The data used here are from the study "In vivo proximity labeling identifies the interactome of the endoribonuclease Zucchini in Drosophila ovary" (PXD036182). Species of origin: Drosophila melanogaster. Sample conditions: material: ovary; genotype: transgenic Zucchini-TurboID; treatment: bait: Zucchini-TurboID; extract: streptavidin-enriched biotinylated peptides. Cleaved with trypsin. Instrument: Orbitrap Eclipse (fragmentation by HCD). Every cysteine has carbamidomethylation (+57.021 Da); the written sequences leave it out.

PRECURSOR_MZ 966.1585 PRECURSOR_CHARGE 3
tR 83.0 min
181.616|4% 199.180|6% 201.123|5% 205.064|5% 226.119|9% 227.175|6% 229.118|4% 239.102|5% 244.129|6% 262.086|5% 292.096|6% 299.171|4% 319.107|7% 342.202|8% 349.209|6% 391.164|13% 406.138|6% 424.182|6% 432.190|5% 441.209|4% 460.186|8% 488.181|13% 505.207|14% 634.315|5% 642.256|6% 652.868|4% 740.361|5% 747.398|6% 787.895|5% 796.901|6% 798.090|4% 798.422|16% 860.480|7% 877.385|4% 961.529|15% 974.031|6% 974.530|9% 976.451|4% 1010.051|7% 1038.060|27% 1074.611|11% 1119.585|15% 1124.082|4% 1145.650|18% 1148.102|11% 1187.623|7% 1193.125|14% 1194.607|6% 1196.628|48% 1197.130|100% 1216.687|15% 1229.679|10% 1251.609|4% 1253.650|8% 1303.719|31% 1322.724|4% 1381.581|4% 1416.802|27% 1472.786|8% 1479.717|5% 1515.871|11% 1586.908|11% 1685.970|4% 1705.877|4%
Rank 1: VSGM(+15.99)NPGYGATCVAVLSAALTILRESDK
Posterior probability: 0.99
Chemical formula: C123H206N34O42S2
Calculated monoisotopic mass: 2895.4470 Da
Cleavages seen: 19 of 27
Measured neutral mass: 2895.454 Da
Fragment matches: 199.180 (internal-IL-CO) | 201.123 (internal-LS) | 205.064 (internal-GM(+15.99)) | 226.119 (b3-H2O) | 227.175 (internal-IL) | 244.129 (b3) | 262.086 (internal-M(+15.99)N) | 292.096 (internal-SGM(+15.99)) | 319.107 (internal-GM(+15.99)N) | 391.164 (b4) | 406.138 (internal-SGM(+15.99)N) | 432.190 (internal-NPGY) | 441.209 (b5-CH4SO) | 488.181 (b5-NH3) | 505.207 (b5) | 634.315 (y5) | 642.256 (b7-NH3) | 747.398 (y6) | 860.480 (y7) | 961.529 (y8) | 974.031 (y18²⁺) | 974.530 (y18²⁺ isotope) | 1038.060 (y20²⁺) | 1074.611 (y9) | 1119.585 (y21²⁺) | 1145.650 (y10) | 1148.102 (y22²⁺) | 1187.623 (y23-H2O²⁺) | 1196.628 (y23²⁺) | 1197.130 (y23²⁺ isotope) | 1216.687 (y11) | 1253.650 (y24²⁺) | 1303.719 (y12) | 1381.581 (b14) | 1416.802 (y13) | 1515.871 (y14) | 1586.908 (y15) | 1685.970 (y16)